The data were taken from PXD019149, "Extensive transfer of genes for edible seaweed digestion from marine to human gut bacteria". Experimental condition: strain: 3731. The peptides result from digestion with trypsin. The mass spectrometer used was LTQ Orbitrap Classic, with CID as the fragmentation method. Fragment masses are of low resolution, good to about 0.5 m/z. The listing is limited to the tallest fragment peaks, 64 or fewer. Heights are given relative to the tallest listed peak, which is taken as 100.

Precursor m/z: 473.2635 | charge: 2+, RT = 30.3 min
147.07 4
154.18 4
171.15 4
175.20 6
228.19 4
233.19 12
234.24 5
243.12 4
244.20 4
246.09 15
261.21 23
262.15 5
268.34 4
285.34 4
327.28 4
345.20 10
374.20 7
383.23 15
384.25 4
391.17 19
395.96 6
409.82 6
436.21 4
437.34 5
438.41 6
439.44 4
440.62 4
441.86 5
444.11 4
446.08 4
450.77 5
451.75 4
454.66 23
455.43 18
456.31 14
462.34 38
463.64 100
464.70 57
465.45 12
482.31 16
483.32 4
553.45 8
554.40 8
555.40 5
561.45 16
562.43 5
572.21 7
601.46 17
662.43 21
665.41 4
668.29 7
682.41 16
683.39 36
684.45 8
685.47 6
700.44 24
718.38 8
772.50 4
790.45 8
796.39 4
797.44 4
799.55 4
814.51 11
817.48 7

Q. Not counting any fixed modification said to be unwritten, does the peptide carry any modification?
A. Negative.

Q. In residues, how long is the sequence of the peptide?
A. The peptide is 8 residues long.

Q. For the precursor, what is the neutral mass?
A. Take the m/z, subtract 1.00728, multiply what remains by 2, and you get 944.512 Da.

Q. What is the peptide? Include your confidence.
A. MNVQVINK 0.99

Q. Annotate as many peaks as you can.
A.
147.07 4 y1
154.18 4 unknown
171.15 4 unknown
175.20 6 unknown
228.19 4 b2-H2O
233.19 12 unknown
234.24 5 unknown
243.12 4 unknown
244.20 4 unknown
246.09 15 b2
261.21 23 y2
262.15 5 unknown
268.34 4 unknown
285.34 4 unknown
327.28 4 unknown
345.20 10 b3
374.20 7 y3
383.23 15 unknown
384.25 4 unknown
391.17 19 unknown
395.96 6 unknown
409.82 6 unknown
436.21 4 unknown
437.34 5 unknown
438.41 6 unknown
439.44 4 unknown
440.62 4 unknown
441.86 5 unknown
444.11 4 unknown
446.08 4 unknown
450.77 5 unknown
451.75 4 unknown
454.66 23 unknown
455.43 18 unknown
456.31 14 unknown
462.34 38 unknown
463.64 100 unknown
464.70 57 unknown
465.45 12 unknown
482.31 16 unknown
483.32 4 unknown
553.45 8 unknown
554.40 8 unknown
555.40 5 unknown
561.45 16 unknown
562.43 5 unknown
572.21 7 unknown
601.46 17 y5
662.43 21 unknown
665.41 4 unknown
668.29 7 b6-NH3
682.41 16 y6-H2O
683.39 36 y6-NH3
684.45 8 y6-NH3 iso1
685.47 6 unknown
700.44 24 y6
718.38 8 unknown
772.50 4 unknown
790.45 8 unknown
796.39 4 unknown
797.44 4 y7-NH3
799.55 4 b7
814.51 11 y7
817.48 7 unknown

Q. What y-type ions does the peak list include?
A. y1, y2, y3, y5, y6 and y7.

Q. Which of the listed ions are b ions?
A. b2, b3 and b7.

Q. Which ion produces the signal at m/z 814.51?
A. The signal at m/z 814.51 corresponds to y7, namely the last 7 residues (NVQVINK), charge 1+.

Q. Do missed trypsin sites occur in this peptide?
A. No, none.